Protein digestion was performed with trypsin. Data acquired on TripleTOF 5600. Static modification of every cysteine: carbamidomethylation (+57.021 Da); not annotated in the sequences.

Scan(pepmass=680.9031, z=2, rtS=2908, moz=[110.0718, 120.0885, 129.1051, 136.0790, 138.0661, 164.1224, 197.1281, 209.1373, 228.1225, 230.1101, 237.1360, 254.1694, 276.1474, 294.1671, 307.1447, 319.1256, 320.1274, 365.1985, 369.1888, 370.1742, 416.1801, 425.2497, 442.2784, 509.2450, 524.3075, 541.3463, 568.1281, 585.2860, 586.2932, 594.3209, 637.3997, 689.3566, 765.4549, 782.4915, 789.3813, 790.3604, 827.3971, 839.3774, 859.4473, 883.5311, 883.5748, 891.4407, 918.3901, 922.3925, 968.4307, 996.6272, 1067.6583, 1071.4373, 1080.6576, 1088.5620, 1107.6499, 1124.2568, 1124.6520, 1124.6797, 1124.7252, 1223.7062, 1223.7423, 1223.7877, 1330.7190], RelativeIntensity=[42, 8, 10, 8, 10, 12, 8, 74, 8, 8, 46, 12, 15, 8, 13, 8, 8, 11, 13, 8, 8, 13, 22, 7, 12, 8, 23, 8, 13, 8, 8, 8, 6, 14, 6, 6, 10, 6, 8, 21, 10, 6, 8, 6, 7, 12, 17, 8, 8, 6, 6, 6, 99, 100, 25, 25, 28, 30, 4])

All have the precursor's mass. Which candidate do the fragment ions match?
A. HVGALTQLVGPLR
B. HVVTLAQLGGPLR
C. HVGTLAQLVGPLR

A.

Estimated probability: 0.99
Identified fragments:
- 110.0718: imm. H
- 209.1373: a2
- 237.1360: b2
- 276.1474: b3-H2O
- 365.1985: b4
- 425.2497: y4-NH3
- 442.2784: y4
- 541.3463: y5
- 637.3997: y6-NH3
- 765.4549: y7-NH3
- 782.4915: y7
- 883.5311: y8
- 996.6272: y9
- 1067.6583: y10
- 1107.6499: y11-NH3
- 1124.6797: y11
- 1223.7423: y12